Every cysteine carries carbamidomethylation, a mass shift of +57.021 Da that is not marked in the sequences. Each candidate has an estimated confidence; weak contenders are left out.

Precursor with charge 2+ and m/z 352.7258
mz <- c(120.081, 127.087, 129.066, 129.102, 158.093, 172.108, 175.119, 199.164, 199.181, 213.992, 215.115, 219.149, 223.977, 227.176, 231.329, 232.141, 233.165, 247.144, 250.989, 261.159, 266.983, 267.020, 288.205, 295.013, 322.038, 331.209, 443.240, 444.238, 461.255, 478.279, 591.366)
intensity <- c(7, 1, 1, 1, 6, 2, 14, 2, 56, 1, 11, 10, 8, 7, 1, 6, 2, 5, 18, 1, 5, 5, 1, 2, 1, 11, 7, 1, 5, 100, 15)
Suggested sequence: IIFVGR (75%); or LIFVGR (25%)
These differ only by I and L, which have the same mass.
Fragment matches for the leading candidate: 120.081 -> imm(F), 158.093 -> y1-NH3, 175.119 -> y1, 199.181 -> a2, 215.115 -> y2-NH3, 219.149 -> int FV-CO, 227.176 -> b2, 232.141 -> y2, 233.165 -> int IF-CO, 247.144 -> int FV, 261.159 -> int IF, 331.209 -> y3, 461.255 -> y4-NH3, 478.279 -> y4, 591.366 -> y5

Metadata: The sample was taken from Homo sapiens. The digesting enzyme was trypsin. Fragmentation was done with HCD.